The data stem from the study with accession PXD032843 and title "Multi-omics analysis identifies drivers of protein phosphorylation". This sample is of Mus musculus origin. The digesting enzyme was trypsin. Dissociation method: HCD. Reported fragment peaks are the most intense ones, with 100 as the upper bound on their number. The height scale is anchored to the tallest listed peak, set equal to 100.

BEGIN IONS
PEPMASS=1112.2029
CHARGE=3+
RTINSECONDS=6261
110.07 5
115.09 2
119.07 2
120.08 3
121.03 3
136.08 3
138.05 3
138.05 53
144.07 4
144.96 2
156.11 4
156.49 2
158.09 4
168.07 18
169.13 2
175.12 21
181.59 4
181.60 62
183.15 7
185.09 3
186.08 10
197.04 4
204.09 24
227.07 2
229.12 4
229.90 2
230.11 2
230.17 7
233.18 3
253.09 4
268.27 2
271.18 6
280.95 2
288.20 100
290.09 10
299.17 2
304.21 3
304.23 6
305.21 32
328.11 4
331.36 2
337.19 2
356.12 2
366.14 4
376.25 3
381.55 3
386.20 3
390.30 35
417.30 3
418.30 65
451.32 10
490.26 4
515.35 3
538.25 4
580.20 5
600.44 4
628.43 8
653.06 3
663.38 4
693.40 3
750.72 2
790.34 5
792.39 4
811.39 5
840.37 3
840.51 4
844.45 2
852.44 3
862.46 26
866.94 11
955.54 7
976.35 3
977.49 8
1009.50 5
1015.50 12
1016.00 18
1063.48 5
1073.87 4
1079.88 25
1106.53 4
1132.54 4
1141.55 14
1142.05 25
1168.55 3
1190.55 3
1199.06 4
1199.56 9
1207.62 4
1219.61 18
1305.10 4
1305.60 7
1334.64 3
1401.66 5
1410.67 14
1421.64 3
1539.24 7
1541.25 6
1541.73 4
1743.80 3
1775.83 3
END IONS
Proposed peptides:
- [TMTpro]-LPLPDDHDLS[Phospho]DRELDLEDSTALSDLR: 99%
Modified residues: a TMTpro tag on the N-terminus and phosphorylation on S10
Precursor mass error: -2.1 ppm
Matched intensity: 55%
Bond coverage: 15 of 25
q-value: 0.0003
Residues the ladder does not order: P4-D5, H7-D8, L9-D11, R12-L14, S19-L22, S23-D24
Annotation:
175.12,y1
288.20,y2
490.26,y4
862.46,y8
977.49,y9
1106.53,y10
1219.61,y11
1334.64,y12
866.94,y15²⁺
418.30,b1
515.35,b2
628.43,b3
840.51,b5
955.54,b6
1207.62,b8
158.09,y1-NH3
271.18,y2-NH3
386.20,y3-NH3
844.45,y8-H2O
1015.50,y18-H3PO4²⁺
1141.55,y20-H3PO4²⁺
1199.06,y21-H3PO4²⁺
1305.10,y23-H3PO4²⁺
1009.50,b15-H3PO4²⁺
390.30,a1
600.44,a3
229.12,int. DL
253.09,int. DH
328.11,int. PDD
538.25,int. PLPDD
580.20,int. PDDHD
110.07,immonium H
305.21,whole tag
1016.00,y18-H3PO4²⁺ M+1
1142.05,y20-H3PO4²⁺ M+1
1199.56,y21-H3PO4²⁺ M+1
1305.60,y23-H3PO4²⁺ M+1